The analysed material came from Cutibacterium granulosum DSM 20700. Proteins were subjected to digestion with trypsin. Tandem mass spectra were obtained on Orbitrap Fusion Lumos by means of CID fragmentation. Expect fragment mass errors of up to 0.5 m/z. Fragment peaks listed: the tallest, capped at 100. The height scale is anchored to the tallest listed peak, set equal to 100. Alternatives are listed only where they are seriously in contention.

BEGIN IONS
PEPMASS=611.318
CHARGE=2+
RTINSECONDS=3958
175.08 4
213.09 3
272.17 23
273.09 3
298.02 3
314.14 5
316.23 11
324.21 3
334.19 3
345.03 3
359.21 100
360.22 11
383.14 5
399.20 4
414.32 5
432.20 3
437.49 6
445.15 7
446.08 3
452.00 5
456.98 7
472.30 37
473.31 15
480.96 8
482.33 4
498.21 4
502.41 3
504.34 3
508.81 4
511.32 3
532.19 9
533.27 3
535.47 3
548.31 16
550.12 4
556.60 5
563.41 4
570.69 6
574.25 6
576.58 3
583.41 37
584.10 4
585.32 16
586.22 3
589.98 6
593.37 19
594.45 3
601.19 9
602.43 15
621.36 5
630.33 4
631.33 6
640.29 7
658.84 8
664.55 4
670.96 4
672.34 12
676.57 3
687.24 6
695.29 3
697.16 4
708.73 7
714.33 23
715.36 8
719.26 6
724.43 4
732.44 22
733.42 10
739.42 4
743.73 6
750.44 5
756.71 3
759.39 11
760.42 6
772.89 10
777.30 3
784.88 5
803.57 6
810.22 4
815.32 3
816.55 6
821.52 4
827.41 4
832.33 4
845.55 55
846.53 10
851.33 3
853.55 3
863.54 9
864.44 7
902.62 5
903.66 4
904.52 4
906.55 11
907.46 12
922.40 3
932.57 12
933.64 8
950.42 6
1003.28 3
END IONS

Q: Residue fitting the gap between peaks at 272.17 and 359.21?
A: The observed gap, 87.04, agrees with the residue mass of serine (S), 87.03.

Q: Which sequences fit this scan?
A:
#1 EWFSSILSPR: 99%

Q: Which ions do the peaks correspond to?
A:
mz,ion
359.21,y3
845.55,b7-18
472.30,y4
272.17,y2
732.44,b6-18
585.32,y5
602.43,precursor-18^2
473.31,y4 M+1
932.57,b8-18
672.34,y6
360.22,y3 M+1
759.39,y7
316.23,b2
906.55,y8
733.42,b6-18 M+1
846.53,b7-18 M+1
863.54,b7
532.19,b4-18
933.64,b8-18 M+1
445.15,b3-18
950.42,b8
760.42,y7 M+1
750.44,b6
175.08,y1
550.12,b4
586.22,y5 M+1
533.27,b4-18 M+1